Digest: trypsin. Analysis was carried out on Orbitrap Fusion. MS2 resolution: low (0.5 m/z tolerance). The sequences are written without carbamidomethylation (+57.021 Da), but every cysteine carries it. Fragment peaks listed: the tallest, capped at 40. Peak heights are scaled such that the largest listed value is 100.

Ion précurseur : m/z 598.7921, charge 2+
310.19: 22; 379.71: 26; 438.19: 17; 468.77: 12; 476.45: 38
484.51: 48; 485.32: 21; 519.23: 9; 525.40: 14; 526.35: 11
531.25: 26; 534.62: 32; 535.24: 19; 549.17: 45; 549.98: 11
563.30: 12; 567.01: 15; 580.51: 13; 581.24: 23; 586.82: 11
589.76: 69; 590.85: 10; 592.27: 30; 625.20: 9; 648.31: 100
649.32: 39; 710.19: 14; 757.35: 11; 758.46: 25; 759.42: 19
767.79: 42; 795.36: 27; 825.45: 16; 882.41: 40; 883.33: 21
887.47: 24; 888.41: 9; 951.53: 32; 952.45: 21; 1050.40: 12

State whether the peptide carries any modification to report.
Yes, oxidation on M5.

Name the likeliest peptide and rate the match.
  AGWSM[+15.9949]PLQYK: 0.99

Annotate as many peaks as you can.
310.19 = y2; 438.19 = y3; 648.31 = y5; 795.36 = y6; 882.41 = y7; 534.62 = y8(2+); 563.30 = y9(2+); 549.17 = b5; 887.47 = b8; 1050.40 = b9; 531.25 = b5-H2O; 589.76 = parent-H2O(2+); 549.98 = b5 isotope; 649.32 = y5 isotope; 883.33 = y7 isotope; 888.41 = b8 isotope

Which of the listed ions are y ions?
y2, y3, y5, y6, y7, y8 and y9.